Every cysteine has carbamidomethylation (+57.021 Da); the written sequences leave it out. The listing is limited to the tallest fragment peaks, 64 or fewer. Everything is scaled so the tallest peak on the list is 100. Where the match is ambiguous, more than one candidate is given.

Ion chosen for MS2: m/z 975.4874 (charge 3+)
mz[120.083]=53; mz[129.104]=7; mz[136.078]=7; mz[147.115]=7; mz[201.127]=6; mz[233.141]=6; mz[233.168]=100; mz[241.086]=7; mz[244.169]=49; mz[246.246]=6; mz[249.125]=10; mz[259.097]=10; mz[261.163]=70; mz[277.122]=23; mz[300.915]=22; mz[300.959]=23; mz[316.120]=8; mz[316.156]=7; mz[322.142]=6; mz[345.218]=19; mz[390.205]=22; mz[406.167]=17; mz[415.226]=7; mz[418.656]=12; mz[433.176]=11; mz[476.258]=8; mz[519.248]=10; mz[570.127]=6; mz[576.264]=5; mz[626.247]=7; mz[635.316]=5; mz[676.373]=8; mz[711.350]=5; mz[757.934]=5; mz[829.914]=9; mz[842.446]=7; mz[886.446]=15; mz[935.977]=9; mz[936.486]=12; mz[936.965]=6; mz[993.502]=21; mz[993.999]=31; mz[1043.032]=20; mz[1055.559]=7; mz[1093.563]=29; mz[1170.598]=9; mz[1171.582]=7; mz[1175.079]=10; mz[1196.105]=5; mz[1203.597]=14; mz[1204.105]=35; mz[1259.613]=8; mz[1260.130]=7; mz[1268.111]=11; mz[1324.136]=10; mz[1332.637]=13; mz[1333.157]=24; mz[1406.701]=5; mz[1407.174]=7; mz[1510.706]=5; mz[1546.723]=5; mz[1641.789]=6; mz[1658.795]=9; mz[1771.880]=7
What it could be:
* IFEEGYTVDVINCTIDHELSLMTPK [0.99]
Molecular formula: C129H202N30O43S2 | Precursor error: +14.4 ppm | Explained intensity: 77% | Measured neutral mass: 2923.440 Da | Residues whose order the peaks leave open: I1-F2, N12-I15, H17-L19, S20-L21
Explained peaks: 233.168: a2 | 261.163: b2 | 120.083: imm. F | 244.169: y2 | 1204.105: y21++ isotope | 993.999: y17++ isotope | 1093.563: y19++ | 277.122: internal-FE | 390.205: b3 | 993.502: y17++ | 1043.032: y18++ | 345.218: y3 | 406.167: internal-FEE | 886.446: y15++ | 1203.597: y21++ | 1332.637: y23++ | 936.486: y16++ isotope | 1268.111: y22++ | 259.097: internal-EE | 519.248: b4 | 1324.136: y23-NH3++ | 249.125: internal-FE-CO | 1175.079: y20++ | 829.914: y14++ | 935.977: y16++ | 1170.598: y10 | 1658.795: y14 | 676.373: y6 | 1259.613: y22-NH3++ | 476.258: y4 | 1055.559: y9 | 241.086: internal-EE-H2O | 1771.880: y15 | 136.078: imm. Y | 129.104: y1-H2O | 147.115: y1 | 322.142: internal-GYT | 1641.789: y14-NH3 | 576.264: b5

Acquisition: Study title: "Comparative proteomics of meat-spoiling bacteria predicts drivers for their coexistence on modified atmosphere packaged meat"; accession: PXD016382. Experimental condition: material: bacterial cells; medium: meat simulation medium; time: exponential growth phase. Digested with trypsin. Instrument and fragmentation method: Q Exactive HF-X, HCD.